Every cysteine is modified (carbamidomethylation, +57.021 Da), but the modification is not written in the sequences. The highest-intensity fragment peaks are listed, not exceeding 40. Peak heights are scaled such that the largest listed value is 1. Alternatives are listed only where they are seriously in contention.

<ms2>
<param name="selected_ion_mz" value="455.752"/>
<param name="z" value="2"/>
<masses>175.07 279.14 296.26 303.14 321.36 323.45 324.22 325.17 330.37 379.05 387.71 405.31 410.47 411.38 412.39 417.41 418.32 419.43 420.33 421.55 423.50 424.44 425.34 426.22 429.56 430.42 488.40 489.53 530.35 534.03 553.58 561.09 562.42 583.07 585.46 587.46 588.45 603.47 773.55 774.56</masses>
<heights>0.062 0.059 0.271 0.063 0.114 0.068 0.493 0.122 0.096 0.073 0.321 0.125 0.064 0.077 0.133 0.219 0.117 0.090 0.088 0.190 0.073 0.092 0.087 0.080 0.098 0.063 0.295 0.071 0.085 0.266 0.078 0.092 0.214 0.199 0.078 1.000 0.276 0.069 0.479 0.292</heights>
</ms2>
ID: none found
Precursor neutral mass: 909.489 Da

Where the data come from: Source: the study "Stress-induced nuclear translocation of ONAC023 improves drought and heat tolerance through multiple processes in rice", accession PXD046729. Taxon: Oryza sativa. Conditions of this sample: strain: Zhonghua 11 (japonica); material: seedlings; extract: anti-FLAG immunoprecipitation, in-gel trypsin digest. Mass spectrometer: LTQ Orbitrap Velos. Expect fragment mass errors of up to 0.5 m/z.